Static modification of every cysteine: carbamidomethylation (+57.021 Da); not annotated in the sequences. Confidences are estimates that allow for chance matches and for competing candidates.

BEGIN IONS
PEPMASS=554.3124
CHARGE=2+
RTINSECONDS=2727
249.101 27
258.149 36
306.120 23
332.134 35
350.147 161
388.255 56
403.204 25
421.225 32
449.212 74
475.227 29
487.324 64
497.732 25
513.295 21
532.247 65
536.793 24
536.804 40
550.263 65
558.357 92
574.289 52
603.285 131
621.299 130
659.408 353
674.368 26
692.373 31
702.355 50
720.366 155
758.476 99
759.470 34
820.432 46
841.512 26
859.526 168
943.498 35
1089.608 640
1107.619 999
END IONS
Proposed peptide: (pyro)-QHTVTAVLQK, 99%
Modified residues: cyclisation to pyroglutamate on the N-terminus | Chemical formula: C49H82N14O15 | Mass error: +1.7 ppm | Share of listed intensity explained: 74% | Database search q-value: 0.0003
Matched peaks: b2 at 249.10 | y2-17 at 258.15 | b3-18 at 332.13 | b3 at 350.15 | y3 at 388.26 | b4 at 449.21 | y4 at 487.32 | b5-18 at 532.25 | b5 at 550.26 | y5 at 558.36 | b6-18 at 603.29 | b6 at 621.30 | y6 at 659.41 | a7 at 692.37 | b7-18 at 702.36 | b7 at 720.37 | y7 at 758.48 | y8-18 at 841.51 | y8 at 859.53 | b9-18 at 943.50 | prec at 1107.62

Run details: The proteins had been digested by trypsin. Instrument: timsTOF HT.